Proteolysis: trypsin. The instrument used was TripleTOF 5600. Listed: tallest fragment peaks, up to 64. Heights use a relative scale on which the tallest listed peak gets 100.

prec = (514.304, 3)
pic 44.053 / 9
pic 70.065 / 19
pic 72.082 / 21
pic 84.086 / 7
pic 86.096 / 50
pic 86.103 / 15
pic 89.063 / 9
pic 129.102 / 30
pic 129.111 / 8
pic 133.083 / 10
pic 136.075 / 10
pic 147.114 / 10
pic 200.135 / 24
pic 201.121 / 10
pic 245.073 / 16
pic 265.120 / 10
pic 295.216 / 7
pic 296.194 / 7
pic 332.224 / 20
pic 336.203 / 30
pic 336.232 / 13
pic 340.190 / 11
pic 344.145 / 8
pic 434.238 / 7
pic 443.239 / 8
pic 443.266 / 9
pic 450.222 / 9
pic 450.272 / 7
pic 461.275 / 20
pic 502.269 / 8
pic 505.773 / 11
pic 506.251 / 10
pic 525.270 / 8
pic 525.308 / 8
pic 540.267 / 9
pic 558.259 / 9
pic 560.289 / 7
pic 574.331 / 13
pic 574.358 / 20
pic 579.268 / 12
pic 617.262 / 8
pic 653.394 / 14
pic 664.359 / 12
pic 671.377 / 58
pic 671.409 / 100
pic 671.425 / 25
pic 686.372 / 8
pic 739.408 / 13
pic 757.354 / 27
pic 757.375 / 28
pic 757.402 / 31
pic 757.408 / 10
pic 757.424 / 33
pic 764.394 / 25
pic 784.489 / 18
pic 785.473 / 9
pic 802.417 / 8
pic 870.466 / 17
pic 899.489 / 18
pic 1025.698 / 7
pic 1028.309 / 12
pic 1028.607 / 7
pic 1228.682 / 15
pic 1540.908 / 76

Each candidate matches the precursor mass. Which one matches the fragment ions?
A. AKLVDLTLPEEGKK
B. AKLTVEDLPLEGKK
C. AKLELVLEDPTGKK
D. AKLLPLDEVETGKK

B (AKLTVEDLPLEGKK).

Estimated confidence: firm, 99%
Assigned peaks: 70.065: immonium P, 72.082: immonium V, 86.096: immonium L/I, 129.102: y1-H2O, 147.114: y1, 200.135: b2, 201.121: int. TV, 245.073: int. ED, 295.216: b3-H2O, 296.194: b3-NH3, 332.224: y3, 336.203: y6(2+), 340.190: int. PLE, 344.145: int. VED, 443.266: y4-H2O, 450.272: y8(2+), 461.275: y4, 505.773: y9-H2O(2+), 506.251: y9-NH3(2+), 525.308: int. PLEGK, 574.358: y5, 653.394: y6-H2O, 671.377: y12(2+), 671.409: y6, 739.408: b7-H2O, 757.408: b7, 784.489: y7, 870.466: b8, 899.489: y8, 1228.682: y11, 1540.908: precursor